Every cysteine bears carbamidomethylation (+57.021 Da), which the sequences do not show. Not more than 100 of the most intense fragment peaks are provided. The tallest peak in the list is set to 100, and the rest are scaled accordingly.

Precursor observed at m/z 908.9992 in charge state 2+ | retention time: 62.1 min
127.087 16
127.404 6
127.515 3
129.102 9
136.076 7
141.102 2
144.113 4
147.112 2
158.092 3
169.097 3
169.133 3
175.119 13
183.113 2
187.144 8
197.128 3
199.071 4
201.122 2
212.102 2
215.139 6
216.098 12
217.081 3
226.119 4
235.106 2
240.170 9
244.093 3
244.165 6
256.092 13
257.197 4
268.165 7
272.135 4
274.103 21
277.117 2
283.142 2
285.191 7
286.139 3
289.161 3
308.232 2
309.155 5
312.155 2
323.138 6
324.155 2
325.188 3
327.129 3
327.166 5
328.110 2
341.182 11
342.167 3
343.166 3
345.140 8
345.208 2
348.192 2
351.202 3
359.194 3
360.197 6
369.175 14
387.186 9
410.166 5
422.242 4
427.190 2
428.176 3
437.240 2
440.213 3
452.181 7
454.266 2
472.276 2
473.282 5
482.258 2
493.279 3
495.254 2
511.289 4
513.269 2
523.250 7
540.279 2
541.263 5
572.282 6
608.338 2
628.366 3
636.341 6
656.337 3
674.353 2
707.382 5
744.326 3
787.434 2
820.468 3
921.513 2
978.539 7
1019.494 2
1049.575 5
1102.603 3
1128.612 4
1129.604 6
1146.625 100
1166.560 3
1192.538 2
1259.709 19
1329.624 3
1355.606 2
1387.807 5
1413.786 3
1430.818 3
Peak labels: 175.12 (y1 +R), 289.16 (y2 +N), 360.20 (y3 +A), 473.28 (y4 +L), 636.34 (y5 +Y), 707.38 (y6 +A), 820.47 (y7 +I), 921.51 (y8 +T), 978.54 (y9 +G), 1049.58 (y10 +A), 1146.63 (y11 +P), 1259.71 (y12 +L), 1430.82 (y13 +K[Carbamyl]), 274.10 (b3 +GDT), 387.19 (b4 +I), 158.09 (y1-NH3), 272.14 (y2-NH3), 1128.61 (y11-H2O), 1129.60 (y11-NH3), 1413.79 (y13-NH3), 256.09 (b3-H2O), 369.18 (b4-H2O), 540.28 (b5-H2O), 541.26 (b5-NH3), 359.19 (a4), 141.10 (internal-PA-CO), 169.10 (internal-PA), 187.14 (internal-TI-CO), 197.13 (internal-TI-H2O), 199.07 (internal-DT-H2O), 215.14 (internal-TI), 217.08 (internal-DT), 226.12 (internal-PAG), 235.11 (internal-AY), 257.20 (internal-IK[Carbamyl]-CO), 285.19 (internal-IK[Carbamyl]), 327.17 (internal-PAGT), 348.19 (internal-IAY), 511.29 (internal-PAGTIA), 136.08 (Y immonium)
Hits: {"GDTIK[Carbamyl]LPAGTIAYLANR": "90%"}
PTMs: carbamylation on K5
Chemical formula: C80H133N23O25
Mass error: -0.2 ppm
Explained intensity: 58%
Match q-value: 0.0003
Precursor neutral mass: 1815.984 Da

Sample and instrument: Digestion: trypsin. Frag. method: HCD.